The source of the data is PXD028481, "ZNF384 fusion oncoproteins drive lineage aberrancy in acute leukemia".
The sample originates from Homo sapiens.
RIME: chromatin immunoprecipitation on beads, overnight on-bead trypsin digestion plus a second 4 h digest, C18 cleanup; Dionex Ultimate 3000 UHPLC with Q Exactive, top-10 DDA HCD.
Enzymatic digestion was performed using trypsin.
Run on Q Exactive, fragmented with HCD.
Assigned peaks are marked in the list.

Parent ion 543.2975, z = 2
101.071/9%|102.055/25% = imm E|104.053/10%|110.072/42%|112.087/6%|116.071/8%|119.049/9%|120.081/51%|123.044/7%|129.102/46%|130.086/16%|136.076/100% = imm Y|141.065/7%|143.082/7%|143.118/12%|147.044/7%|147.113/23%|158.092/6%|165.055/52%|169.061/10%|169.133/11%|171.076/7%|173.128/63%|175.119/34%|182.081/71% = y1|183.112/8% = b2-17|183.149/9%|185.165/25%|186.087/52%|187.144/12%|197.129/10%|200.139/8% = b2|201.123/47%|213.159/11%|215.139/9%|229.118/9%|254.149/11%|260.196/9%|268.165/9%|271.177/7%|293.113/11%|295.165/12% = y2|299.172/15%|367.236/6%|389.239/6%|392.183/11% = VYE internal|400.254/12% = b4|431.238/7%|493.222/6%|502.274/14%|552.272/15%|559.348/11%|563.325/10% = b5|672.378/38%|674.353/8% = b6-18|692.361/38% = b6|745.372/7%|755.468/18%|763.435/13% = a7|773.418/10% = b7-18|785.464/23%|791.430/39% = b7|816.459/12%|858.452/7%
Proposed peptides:
1) KATVYEVIY, near certain
Modifications: none | Mass error: -0.0 ppm | Bond coverage: 6 of 8